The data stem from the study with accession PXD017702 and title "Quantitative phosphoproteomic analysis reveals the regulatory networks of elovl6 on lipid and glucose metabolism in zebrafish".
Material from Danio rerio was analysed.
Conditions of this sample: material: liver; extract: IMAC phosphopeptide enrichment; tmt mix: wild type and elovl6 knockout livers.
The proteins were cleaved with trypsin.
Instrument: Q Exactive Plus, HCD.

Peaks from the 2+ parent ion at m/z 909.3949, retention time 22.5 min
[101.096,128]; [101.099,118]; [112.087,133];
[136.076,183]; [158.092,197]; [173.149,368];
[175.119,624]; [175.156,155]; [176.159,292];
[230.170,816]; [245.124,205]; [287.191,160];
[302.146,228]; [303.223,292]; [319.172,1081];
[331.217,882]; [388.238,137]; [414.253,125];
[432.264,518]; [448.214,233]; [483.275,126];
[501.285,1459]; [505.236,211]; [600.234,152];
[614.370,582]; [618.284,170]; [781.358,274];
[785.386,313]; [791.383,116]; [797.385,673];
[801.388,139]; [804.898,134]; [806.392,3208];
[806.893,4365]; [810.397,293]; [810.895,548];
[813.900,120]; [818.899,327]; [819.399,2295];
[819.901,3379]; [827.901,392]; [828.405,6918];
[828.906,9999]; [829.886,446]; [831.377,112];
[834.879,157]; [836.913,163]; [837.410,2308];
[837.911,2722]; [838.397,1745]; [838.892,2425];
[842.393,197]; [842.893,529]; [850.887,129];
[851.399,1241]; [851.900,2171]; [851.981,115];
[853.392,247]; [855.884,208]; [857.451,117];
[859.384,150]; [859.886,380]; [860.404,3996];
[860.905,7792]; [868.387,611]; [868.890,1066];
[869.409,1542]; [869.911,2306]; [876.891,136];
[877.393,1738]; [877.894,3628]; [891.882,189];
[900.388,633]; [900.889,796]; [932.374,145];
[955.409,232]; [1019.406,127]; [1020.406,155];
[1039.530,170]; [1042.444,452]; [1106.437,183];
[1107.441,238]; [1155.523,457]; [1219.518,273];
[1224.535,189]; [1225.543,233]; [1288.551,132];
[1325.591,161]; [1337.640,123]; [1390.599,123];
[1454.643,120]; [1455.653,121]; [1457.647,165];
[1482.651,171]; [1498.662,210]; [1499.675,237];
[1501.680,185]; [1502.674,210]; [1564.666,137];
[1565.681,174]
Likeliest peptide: (tmt)-TTS(ph)LSSSYSM(ox)EGSR - 0.99
Modified residues: a TMT 6/10/11-plex tag on the N-terminus, phosphorylation on S3 and oxidation on M10 | Calculated mass: 1816.7753 Da | Explained intensity: 33% | Protein match: Protein NDRG2 (ndrg2, Q5PR98) | Precursor neutral mass: 1816.775 Da | Order taken from the database: S7-M10, G12-S13
Fragment matches: 175.119 -> y1, 319.172 -> y3, 448.214 -> y4, 932.374 -> y8, 1019.406 -> y9, 1106.437 -> y10, 1219.518 -> y11, 331.217 -> b1, 432.264 -> b2, 158.092 -> y1-NH3, 245.124 -> y2-NH3, 302.146 -> y3-NH3, 618.284 -> y6-CH4SO, 955.409 -> y9-CH4SO, 1042.444 -> y10-CH4SO, 1155.523 -> y11-CH4SO, 1288.551 -> y12-H3PO4, 414.253 -> b2-H2O, 501.285 -> b3-H3PO4, 614.370 -> b4-H3PO4, 303.223 -> a1, 860.404 -> precursor-H3PO4++, 877.393 -> precursor-CH4SO++, 900.388 -> precursor-H2O++, 112.087 -> imm. R-NH3, 136.076 -> imm. Y, 230.170 -> intact tag, 860.905 -> precursor-H3PO4++ 13C, 877.894 -> precursor-CH4SO++ 13C, 900.889 -> precursor-H2O++ 13C, 1020.406 -> y9 13C, 1107.441 -> y10 13C